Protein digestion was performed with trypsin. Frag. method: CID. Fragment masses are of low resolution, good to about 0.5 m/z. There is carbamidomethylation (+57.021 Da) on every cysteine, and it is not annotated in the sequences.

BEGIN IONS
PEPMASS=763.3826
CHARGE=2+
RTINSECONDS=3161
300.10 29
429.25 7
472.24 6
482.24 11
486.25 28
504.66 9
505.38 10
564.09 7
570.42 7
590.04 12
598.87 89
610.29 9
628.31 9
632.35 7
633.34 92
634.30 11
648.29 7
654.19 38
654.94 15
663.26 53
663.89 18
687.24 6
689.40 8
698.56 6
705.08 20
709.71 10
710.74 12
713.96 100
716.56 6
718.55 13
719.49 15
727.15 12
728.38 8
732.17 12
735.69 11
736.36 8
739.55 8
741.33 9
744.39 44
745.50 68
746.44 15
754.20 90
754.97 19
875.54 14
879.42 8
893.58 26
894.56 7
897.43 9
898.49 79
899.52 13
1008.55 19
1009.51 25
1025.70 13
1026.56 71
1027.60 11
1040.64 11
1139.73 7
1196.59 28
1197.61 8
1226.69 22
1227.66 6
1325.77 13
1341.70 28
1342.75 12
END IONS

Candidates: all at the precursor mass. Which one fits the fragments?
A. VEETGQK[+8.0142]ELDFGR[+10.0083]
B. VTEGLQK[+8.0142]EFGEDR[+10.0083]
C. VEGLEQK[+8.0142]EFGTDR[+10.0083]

B

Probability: 99%
Identified fragments:
y(2): 300.10
y(3): 429.25
y(4): 486.25
y(5): 633.34
y(7): 898.49
y(8): 1026.56
y(9): 1139.73
y(9)²⁺: 570.42
y(10): 1196.59
y(10)²⁺: 598.87
y(11): 1325.77
y(11)²⁺: 663.26
y(12)²⁺: 713.96
b(6): 628.31
b(8): 893.58
b(9): 1040.64
b(11): 1226.69
b(12): 1341.70
y(8)-H2O: 1008.55
y(8)-NH3: 1009.51
y(10)-H2O²⁺: 590.04
y(12)-H2O²⁺: 705.08
b(5)-H2O: 482.24
b(6)-H2O: 610.29
b(8)-H2O: 875.54
a(5): 472.24
prec-H2O²⁺: 754.20
y(5) M+1: 634.30
b(8) M+1: 894.56
y(7) M+1: 899.52
y(8) M+1: 1027.60
y(10) M+1: 1197.61
b(11) M+1: 1227.66
b(12) M+1: 1342.75